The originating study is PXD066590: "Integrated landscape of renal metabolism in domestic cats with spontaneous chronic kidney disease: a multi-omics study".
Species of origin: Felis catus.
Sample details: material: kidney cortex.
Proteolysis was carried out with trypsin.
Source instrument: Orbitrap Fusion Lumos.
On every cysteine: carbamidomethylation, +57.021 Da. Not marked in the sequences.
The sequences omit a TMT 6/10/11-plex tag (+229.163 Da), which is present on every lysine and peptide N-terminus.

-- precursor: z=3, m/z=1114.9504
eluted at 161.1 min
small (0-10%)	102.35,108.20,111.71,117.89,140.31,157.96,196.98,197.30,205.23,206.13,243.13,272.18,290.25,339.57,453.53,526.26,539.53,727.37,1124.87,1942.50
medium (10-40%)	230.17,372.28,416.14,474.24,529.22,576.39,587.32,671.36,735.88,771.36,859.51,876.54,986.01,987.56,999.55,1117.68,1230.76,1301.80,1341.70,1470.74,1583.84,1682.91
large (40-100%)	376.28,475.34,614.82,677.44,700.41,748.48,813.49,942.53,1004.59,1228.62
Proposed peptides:
1. DELILEGNDIELVSNSAALIQQATTVK 99%
PTMs: only the fixed ones | Calculated mass: 3341.8336 Da | Precursor mass error: -1.3 ppm | Bonds covered: 21 of 26
Ions assigned: b4 = 700.41; y1 = 376.28; b6 = 942.53; b5 = 813.49; b9 = 1228.62; y5 = 748.48; y7 = 1004.59; y2 = 475.34; y4 = 677.44; y8 = 1117.68; y3 = 576.39; b3 = 587.32; y6 = 876.54; y9 = 1230.76; b11 = 1470.74; b2 = 474.24; y7-NH3 = 987.56; y10 = 1301.80; b10 = 1341.70; EGND internal = 416.14; b13 = 1682.91; cleaved tag = 230.17; y6-NH3 = 859.51; b12 = 1583.84; b7 = 999.55; EL internal = 243.13